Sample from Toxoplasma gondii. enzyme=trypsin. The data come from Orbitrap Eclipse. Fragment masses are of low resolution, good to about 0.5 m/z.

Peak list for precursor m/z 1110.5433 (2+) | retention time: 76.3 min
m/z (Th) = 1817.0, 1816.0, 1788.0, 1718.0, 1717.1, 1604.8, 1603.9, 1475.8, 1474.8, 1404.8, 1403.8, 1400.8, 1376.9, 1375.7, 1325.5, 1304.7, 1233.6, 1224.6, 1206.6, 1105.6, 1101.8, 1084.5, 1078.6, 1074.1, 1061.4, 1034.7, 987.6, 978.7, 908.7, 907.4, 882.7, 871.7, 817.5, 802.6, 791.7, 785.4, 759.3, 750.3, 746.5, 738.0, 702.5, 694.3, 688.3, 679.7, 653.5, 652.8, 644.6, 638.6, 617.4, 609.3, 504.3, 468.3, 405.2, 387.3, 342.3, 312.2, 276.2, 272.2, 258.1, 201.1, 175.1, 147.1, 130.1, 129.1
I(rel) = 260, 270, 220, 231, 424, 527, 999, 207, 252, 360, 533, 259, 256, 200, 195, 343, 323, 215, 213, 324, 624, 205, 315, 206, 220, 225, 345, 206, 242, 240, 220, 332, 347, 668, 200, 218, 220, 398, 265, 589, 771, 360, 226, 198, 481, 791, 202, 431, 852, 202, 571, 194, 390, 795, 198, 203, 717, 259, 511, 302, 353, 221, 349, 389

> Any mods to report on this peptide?
Negative.

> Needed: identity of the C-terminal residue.
Lysine, i.e. K.

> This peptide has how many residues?
Number of residues: 19.

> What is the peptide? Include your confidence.
AEYDQDRVQQAVAEIVEEK [99%]

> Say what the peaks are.
1603.9: b14+, 617.4: y5+, 387.3: y3-H2O+, 702.5: b12++, 276.2: y2+, 802.6: b14++, 1101.8: p-H2O++, 738.0: b13++, 504.3: y4+, 1403.8: b12+, 1604.8: b14+ 13C, 750.3: y13++, 405.2: y3+, 129.1: y1-H2O+, 1404.8: b12+ 13C, 694.3: a6+, 817.5: y7+, 987.6: y9+, 1304.7: b11+, 871.7: y15++, 1105.6: b9+, 1233.6: b10+, 201.1: b2+, 1816.0: b16+, 746.5: y6+, 1817.0: b16+ 13C, 1474.8: b13+, 908.7: b16++, 147.1: y1+, 1788.0: a16+, 1475.8: b13+ 13C, 1375.7: a12+

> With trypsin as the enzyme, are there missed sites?
The sequence shows 1: after R7.

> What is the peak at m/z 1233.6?
m/z 1233.6: b10+, the first 10 residues (AEYDQDRVQQ), charge 1+.

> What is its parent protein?
Uncharacterized protein (TGME49_230940, S8F2W9), residues 120 to 138.

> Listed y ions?
y1, y2, y3, y4, y5, y6, y7, y9, y13 and y15.